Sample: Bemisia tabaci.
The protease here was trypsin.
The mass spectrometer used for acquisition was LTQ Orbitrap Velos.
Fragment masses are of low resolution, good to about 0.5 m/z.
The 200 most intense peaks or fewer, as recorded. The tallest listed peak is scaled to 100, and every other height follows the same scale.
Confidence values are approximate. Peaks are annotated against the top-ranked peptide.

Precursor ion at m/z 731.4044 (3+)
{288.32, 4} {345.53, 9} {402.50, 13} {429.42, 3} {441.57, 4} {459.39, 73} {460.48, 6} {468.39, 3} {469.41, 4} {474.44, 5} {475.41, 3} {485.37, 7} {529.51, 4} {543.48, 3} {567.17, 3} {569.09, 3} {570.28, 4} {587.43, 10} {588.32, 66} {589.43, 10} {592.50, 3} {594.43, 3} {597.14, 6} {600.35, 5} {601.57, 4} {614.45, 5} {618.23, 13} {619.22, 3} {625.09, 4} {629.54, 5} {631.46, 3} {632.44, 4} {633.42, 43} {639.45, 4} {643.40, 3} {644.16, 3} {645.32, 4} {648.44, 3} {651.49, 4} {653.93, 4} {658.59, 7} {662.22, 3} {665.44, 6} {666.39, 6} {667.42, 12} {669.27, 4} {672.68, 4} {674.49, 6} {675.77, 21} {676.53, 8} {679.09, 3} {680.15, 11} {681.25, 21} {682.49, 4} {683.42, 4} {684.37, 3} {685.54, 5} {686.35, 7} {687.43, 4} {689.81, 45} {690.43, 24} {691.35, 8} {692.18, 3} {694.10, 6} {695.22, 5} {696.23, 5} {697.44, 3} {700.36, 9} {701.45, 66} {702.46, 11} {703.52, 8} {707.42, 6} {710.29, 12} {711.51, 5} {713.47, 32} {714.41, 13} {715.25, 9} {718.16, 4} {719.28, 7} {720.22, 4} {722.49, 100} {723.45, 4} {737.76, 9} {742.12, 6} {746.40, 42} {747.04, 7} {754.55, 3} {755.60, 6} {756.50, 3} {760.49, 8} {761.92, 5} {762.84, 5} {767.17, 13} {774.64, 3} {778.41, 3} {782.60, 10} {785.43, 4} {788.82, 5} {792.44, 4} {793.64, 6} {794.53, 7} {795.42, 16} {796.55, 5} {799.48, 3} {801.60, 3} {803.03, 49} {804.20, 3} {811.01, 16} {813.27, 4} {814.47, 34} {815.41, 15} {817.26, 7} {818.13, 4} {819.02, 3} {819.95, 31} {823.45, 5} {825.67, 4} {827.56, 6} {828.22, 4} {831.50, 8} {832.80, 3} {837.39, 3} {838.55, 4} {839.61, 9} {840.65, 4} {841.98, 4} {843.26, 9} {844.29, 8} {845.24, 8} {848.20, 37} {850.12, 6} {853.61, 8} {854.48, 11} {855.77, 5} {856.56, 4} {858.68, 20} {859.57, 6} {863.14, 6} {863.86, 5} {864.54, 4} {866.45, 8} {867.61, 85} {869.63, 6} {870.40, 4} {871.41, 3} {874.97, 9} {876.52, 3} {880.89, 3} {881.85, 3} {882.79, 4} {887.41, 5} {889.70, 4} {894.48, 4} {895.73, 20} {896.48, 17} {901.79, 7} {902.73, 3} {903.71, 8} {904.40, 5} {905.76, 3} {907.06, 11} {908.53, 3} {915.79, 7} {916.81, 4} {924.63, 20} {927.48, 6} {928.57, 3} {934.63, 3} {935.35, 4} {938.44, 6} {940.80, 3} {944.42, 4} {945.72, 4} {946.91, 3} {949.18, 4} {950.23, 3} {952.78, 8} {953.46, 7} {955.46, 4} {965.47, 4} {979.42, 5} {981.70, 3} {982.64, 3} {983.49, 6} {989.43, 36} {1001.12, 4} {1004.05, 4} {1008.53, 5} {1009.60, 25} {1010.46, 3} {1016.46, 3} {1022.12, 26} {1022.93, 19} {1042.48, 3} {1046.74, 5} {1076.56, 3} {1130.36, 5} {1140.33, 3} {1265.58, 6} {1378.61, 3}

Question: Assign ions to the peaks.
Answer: 288.32 y2; 402.50 y4; 459.39 y5; 460.48 y5 isotope; 588.32 y6; 589.43 y6 isotope; 633.42 b12++; 689.81 b13++; 701.45 y7; 702.46 y7 isotope; 710.29 b7; 746.40 b14++; 803.03 b15++; 814.47 y8; 815.41 y8 isotope; 854.48 y16++; 858.68 b16-H2O++; 867.61 b16++; 908.53 b9; 924.63 b18++; 1009.60 b20++; 1265.58 b12

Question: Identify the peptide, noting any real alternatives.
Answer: IGENAPKPTIEDIILEGGGLR
Est. probability: 98%

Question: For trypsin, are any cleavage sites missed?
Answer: None.